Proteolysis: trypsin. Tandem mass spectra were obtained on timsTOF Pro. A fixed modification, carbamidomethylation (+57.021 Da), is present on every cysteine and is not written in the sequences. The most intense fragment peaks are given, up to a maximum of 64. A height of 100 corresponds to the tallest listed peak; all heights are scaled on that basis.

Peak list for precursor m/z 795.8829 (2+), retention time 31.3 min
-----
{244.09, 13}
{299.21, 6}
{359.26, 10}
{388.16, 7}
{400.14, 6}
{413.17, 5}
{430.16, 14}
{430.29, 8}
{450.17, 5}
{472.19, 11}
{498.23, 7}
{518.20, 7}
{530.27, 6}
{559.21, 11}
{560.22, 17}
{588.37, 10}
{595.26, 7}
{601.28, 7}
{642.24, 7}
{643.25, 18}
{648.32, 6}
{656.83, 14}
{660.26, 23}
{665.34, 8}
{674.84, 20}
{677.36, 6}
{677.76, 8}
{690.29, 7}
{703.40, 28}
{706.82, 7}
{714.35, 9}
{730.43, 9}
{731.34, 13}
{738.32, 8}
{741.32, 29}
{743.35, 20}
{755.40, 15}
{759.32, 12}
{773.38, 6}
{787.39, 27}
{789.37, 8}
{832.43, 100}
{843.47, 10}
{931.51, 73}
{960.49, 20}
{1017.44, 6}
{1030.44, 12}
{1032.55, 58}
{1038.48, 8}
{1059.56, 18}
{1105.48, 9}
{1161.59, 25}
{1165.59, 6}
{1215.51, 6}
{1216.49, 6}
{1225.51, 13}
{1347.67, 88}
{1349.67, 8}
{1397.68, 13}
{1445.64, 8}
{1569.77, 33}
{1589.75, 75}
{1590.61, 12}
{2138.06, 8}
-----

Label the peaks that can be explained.
359.26 y3 | 430.29 y4 | 588.37 y6 | 703.40 y7 | 832.43 y8 | 931.51 y9 | 1032.55 y10 | 1161.59 y11 | 1347.67 y12 | 244.09 b2 | 430.16 b3 | 559.21 b4 | 660.26 b5 | 759.32 b6 | 665.34 y12-18^2 | 642.24 b5-18 | 741.32 b6-18

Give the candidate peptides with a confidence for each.
DQWETVEDGTALVK (0.99)

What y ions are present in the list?
y3, y4, y6, y7, y8, y9, y10, y11 and y12.

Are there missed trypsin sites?
Count: 0.

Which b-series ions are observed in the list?
b2, b3, b4, b5 and b6.